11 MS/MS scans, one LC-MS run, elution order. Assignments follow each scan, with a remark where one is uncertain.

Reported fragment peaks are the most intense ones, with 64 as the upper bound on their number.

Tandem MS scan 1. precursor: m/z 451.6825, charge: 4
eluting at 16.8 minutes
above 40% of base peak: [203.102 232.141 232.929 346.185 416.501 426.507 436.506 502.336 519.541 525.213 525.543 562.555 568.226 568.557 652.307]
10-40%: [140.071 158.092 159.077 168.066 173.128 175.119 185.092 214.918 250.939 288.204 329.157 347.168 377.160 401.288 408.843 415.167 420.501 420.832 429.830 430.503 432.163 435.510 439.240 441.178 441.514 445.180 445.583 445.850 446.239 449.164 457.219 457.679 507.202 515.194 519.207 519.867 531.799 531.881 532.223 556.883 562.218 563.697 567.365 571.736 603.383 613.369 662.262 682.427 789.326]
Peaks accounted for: 175.119 [y1 +R], 232.141 [y2 +G], 346.185 [y3 +N], 457.679 [y7^2], 515.194 [y8^2 +D], 571.736 [y9^2 +I], 525.213 [y12^3 +C(cam)RD], 568.226 [y13^3 +E], 662.262 [b5], 158.092 [y1-NH3], 329.157 [y3-NH3], 457.219 [y4-NH3], 449.164 [y7-NH3^2], 203.102 [a2], 525.543 [y12^3+i], 568.557 [y13^3+i]
ID: TEC(cam)RDIDEC(cam)LQNGR + a calcium ion in place of two protons (+37.947 Da) (site open)
ID confidence: 0.90

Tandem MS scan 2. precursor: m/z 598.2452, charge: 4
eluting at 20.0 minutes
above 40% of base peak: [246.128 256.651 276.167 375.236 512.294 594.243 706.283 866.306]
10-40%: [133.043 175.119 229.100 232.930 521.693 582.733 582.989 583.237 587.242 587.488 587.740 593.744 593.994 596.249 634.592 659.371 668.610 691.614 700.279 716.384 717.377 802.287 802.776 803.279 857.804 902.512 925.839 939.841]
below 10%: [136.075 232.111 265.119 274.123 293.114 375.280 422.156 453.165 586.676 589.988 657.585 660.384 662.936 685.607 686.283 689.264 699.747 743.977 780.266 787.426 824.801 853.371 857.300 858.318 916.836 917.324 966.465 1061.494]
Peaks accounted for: 175.119 [y1 +R], 276.167 [y2 +T], 375.236 [y3 +V], 512.294 [y4 +H], 256.651 [y4^2], 659.371 [y5 +F], 716.384 [y6 +G], 787.426 [y7 +A], 1061.494 [y9 +C(cam)N], 634.592 [y16^3], 706.283 [y18^3 +NT], 743.977 [y19^3 +I], 274.123 [b2 +C(cam)I], 802.287 [b13^2], 866.306 [b15^2 +AG], 939.841 [b16^2 +F], 857.300 [b15-H2O^2], 857.804 [b15-NH3^2], 133.043 [a1], 246.128 [a2], 593.744 [parent-H2O^4], 593.994 [parent-NH3^4], 594.243 [parent-NH3^4+i]
ID: C(cam)INTDGSFHC(cam)VC(cam)NAGFHVTR with a calcium ion in place of two protons (+37.947 Da) (unlocalised)
ID confidence: 0.90

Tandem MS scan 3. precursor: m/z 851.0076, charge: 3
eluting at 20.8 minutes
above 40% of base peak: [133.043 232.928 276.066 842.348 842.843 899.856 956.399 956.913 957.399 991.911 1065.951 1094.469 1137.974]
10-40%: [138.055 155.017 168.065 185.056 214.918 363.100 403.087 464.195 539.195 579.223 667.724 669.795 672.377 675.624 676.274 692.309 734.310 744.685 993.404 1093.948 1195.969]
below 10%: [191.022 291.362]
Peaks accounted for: 464.195 [y3 +EC(cam)R], 579.223 [y4 +D], 692.309 [y5 +I], 669.795 [y10^2], 734.310 [y11^2 +E], 842.348 [y13^2 +SE], 899.856 [y14^2 +D], 956.399 [y15^2 +L], 991.911 [y16^2 +A], 1093.948 [y18^2 +GF], 276.066 [b2 +C(cam)D], 363.100 [b3 +S], 133.043 [a1], 842.843 [y13^2+i]
ID: C(cam)DSGFALDSEERNC(cam)TDIDEC(cam)R selected as M+2
ID confidence: 0.99

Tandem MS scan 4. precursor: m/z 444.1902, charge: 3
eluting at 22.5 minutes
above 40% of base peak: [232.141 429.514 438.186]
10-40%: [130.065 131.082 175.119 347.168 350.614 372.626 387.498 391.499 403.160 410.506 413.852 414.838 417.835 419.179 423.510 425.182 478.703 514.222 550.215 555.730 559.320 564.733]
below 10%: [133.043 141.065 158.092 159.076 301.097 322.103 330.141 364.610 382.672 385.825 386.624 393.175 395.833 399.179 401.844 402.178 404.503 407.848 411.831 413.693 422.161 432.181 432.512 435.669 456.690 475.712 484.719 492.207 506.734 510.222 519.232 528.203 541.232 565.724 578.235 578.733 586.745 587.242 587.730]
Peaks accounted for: nothing assigned
ID: no peptide assigned

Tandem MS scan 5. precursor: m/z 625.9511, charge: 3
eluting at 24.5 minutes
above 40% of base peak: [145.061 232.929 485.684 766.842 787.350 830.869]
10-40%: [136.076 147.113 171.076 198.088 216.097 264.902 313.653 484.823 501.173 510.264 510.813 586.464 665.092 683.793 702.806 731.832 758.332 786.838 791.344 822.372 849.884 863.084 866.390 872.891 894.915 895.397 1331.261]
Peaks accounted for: 147.113 [y1 +K], 510.264 [y4 +PHE], 766.842 [y12^2], 830.869 [y13^2 +Q], 866.390 [y14^2 +A], 894.915 [y15^2 +G], 145.061 [b2 +SG], 216.097 [b3 +A], 758.332 [y12-NH3^2], 822.372 [y13-NH3^2], 198.088 [b3-H2O]
ID: SGAQATWTELPWPHEK with a calcium ion in place of two protons (+37.947 Da); the site is not settled
ID confidence: 0.40
Other candidates: another sequence or form 0.60

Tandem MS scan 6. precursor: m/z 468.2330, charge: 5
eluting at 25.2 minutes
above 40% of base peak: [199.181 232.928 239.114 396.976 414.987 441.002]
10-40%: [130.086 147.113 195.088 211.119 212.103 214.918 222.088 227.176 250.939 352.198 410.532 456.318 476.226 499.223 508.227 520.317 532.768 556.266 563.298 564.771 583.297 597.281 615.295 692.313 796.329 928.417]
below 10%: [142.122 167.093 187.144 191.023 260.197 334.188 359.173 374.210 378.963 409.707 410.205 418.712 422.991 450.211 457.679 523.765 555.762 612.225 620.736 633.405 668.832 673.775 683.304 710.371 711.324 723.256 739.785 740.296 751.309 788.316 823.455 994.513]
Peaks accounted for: 147.113 [y1 +K], 260.197 [y2 +I], 187.144 [y3^2 +L], 520.317 [y4 +M(ox)], 633.405 [y5 +I], 508.227 [y8^2 +D(k)ND], 564.771 [y9^2 +L], 615.295 [y10^2 +T], 227.176 [b2 +II], 823.455 [b7], 994.513 [b9 +NG], 130.086 [y1-NH3], 456.318 [y4-CH4SO], 499.223 [y8-H2O^2], 555.762 [y9-H2O^2], 583.297 [y10-CH4SO^2], 692.313 [y12-NH3^2], 928.417 [y16-NH3^2], 199.181 [a2], 334.188 [internal ITH-H2O], 352.198 [internal ITH], 359.173 [internal PNF], 374.210 [internal IM(ox)L], 450.211 [internal THPN]
ID: IITHPNFNGNTLDNDIM(ox)LIK with a potassium ion in place of a proton (+37.956 Da); the site is not settled
ID confidence: 0.90

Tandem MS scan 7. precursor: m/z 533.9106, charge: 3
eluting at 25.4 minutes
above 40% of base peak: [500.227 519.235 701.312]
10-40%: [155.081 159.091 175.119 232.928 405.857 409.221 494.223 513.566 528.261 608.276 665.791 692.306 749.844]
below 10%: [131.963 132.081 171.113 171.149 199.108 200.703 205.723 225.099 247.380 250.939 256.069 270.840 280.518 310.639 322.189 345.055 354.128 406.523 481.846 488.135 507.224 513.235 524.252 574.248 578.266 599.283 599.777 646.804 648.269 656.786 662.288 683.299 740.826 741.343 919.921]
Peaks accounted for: 175.119 [y1 +R], 322.189 [y2 +F], 409.221 [y3 +S], 528.261 [y9^2], 608.276 [y10^2 +C(cam)], 665.791 [y11^2 +D], 701.312 [y12^2 +A], 749.844 [y13^2 +P], 500.227 [y13^3], 199.108 [b2 +TP], 599.283 [y10-H2O^2], 599.777 [y10-NH3^2], 656.786 [y11-H2O^2], 692.306 [y12-H2O^2], 740.826 [y13-H2O^2], 171.113 [a2]
ID: TPADC(cam)PVIAIDSFR + a calcium ion in place of two protons (+37.947 Da) (site open)
ID confidence: 0.90

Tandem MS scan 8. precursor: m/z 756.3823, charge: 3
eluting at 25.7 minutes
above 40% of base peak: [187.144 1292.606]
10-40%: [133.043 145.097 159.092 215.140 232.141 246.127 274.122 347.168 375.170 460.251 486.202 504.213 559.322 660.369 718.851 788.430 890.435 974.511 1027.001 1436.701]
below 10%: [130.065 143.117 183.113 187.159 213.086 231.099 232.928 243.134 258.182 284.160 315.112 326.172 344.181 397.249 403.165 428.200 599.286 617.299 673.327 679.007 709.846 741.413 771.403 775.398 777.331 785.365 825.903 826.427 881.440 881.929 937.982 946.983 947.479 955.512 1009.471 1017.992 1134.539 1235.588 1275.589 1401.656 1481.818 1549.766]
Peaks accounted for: nothing assigned
ID: unknown

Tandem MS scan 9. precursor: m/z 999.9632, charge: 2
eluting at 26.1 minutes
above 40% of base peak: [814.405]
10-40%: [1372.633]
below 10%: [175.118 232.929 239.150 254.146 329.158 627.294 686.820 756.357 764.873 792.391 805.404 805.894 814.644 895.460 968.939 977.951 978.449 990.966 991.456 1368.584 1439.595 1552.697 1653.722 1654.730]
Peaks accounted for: 175.118 [y1 +R], 895.460 [y8], 1372.633 [y12], 686.820 [y12^2], 764.873 [y13^2 +R], 814.405 [y14^2 +V], 627.294 [b5], 1368.584 [b11], 1439.595 [b12 +A], 1552.697 [b13 +L], 1653.722 [b14 +T], 329.158 [y3-NH3], 756.357 [y13-NH3^2], 805.404 [y14-H2O^2], 805.894 [y14-NH3^2], 990.966 [parent-H2O^2], 991.456 [parent-NH3^2]
ID: C(pyrocam)IDVRPGYC(cam)YTALTNGR
ID confidence: 0.70
Other candidates: another sequence or form 0.30

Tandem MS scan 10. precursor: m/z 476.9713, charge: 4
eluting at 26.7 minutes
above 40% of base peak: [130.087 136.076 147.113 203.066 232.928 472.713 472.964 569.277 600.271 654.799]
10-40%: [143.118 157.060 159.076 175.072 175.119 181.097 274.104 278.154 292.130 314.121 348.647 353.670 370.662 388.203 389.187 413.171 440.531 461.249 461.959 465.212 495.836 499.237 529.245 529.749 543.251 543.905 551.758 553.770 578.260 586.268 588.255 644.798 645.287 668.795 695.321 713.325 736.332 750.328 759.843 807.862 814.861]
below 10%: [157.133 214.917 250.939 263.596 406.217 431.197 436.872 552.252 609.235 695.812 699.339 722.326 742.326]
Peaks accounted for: nothing assigned
ID: none found

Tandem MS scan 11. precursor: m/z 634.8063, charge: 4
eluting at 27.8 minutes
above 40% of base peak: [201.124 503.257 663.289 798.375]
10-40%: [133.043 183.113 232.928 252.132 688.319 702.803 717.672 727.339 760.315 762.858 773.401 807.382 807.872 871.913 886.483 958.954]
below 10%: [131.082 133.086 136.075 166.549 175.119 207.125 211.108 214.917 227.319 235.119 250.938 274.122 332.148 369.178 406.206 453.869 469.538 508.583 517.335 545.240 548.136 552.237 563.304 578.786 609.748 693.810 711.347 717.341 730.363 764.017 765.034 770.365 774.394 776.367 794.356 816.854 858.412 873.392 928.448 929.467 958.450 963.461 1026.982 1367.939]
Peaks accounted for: 175.119 [y1 +R], 406.206 [y4 +GSS], 503.257 [y5 +P], 252.132 [y5^2], 663.289 [y6 +C(cam)], 332.148 [y6^2], 776.367 [y7 +I], 609.748 [y11^2], 702.803 [y13^2 +SV], 760.315 [y14^2 +D], 816.854 [y15^2 +L], 873.392 [y16^2 +I], 958.450 [y18^2 +GI], 1026.982 [y19^2 +H], 717.341 [y20^3 +P], 807.382 [b16^2], 211.108 [b2-H2O], 369.178 [b4-H2O], 773.401 [b8-H2O], 886.483 [b9-H2O], 727.339 [b14-H2O^2], 762.858 [b15-H2O^2], 798.375 [b16-H2O^2], 871.913 [b17-H2O^2], 928.448 [b18-H2O^2], 201.124 [a2], 207.125 [internal PH-CO], 235.119 [internal PH], 274.122 [internal IC(cam)], 133.043 [Imm-C(cam)]
ID: EVGTPHGIILDSVDAAFIC(cam)PGSSR with a potassium ion in place of a proton (+37.956 Da); the site is not settled
ID confidence: 0.90

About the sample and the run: Organism: Homo sapiens. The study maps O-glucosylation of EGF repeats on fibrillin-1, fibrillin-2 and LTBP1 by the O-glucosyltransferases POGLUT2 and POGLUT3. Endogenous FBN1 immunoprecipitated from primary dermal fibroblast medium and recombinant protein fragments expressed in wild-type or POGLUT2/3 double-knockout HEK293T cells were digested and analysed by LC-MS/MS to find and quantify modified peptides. Sample conditions: strain: HEK293T; material: recombinant protein purified from conditioned medium; genotype: POGLUT2 and POGLUT3 double knockout; protein: FBN1 N-terminal fragment. Proteins were digested with trypsin. Acquisition details: instrument Q Exactive, fragmentation HCD.